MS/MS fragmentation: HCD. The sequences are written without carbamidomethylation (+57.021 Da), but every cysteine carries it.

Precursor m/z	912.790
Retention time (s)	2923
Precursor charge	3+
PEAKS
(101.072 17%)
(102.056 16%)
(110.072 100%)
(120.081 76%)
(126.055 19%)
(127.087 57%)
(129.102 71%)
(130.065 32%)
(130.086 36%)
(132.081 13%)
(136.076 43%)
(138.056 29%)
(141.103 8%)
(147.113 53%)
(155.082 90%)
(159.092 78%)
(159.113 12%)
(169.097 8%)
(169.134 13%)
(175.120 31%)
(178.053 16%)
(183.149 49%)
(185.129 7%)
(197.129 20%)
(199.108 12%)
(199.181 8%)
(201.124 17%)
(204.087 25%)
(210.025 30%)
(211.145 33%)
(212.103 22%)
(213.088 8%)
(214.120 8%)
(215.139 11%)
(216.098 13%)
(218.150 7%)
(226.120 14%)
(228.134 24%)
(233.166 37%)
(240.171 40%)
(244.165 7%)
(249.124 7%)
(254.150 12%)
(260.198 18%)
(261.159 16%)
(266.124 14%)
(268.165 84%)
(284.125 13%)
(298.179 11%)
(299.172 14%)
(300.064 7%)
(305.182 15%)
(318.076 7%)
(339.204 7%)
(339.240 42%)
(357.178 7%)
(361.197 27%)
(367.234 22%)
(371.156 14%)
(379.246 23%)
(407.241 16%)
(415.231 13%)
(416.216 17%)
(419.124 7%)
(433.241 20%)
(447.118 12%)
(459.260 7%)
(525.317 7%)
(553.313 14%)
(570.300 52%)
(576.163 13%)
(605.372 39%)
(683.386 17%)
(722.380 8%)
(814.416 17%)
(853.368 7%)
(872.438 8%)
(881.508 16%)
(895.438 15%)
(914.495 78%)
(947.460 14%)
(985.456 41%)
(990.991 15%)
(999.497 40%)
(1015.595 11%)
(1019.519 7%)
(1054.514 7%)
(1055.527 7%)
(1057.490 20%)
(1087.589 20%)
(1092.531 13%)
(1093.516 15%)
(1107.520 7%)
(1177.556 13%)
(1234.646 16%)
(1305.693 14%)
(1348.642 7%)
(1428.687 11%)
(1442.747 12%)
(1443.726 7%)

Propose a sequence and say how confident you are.
GPIVWGEPGTN(+0.98)GQHAFYQLIHQGTK (0.98)

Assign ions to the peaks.
101.072 (immonium Q); 102.056 (immonium E); 110.072 (immonium H); 120.081 (immonium F); 127.087 (a2); 129.102 (y1-18); 130.086 (y1-17); 136.076 (immonium Y); 147.113 (y1); 155.082 (b2); 159.092 (immonium W); 183.149 (internal PI-28); 211.145 (internal PI); 240.171 (a3); 266.124 (internal QH); 268.165 (b3); 284.125 (internal GEP); 305.182 (y3); 339.240 (a4); 367.234 (b4); 371.156 (internal PGTN(+0.98)); 415.231 (y4-18); 416.216 (y4-17); 433.241 (y4); 525.317 (a5); 553.313 (b5); 570.300 (y5); 683.386 (y6); 814.416 (y14(2+)); 990.991 (y18-17(2+)); 999.497 (y18(2+)); 1087.589 (y9); 1092.531 (y20(2+)); 1234.646 (y10); 1305.693 (y11); 1442.747 (y12)